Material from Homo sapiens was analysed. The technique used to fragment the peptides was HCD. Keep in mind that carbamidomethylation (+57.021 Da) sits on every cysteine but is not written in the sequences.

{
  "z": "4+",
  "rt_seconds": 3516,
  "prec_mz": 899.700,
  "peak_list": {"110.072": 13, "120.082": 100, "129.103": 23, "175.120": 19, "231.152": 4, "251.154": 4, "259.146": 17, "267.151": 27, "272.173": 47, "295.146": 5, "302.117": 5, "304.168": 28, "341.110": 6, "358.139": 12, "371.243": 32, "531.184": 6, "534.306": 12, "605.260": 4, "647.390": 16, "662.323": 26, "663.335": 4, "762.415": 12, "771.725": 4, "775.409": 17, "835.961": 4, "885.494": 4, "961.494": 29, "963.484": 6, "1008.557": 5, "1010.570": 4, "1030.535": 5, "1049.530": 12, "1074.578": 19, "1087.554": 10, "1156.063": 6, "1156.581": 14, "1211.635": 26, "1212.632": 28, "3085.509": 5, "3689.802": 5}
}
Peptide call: GVFFSGDSYLVLHNGPEEVSHLHLWIGQQSSR (confidence 90%)
PTMs: none | From protein: Macrophage-capping protein (CAPG, P40121) | Residues: 40-71
Peak assignments:
110.072  imm. H
120.082  imm. F
129.103  a2
175.120  y1
251.154  internal LH
267.151  internal FF-CO
295.146  internal FF
304.168  b3
662.323  y6
775.409  y7
961.494  y8
1030.535  y18^2
1074.578  y9
1087.554  y19^2
1156.063  y20^2
1211.635  y10
1212.632  y21^2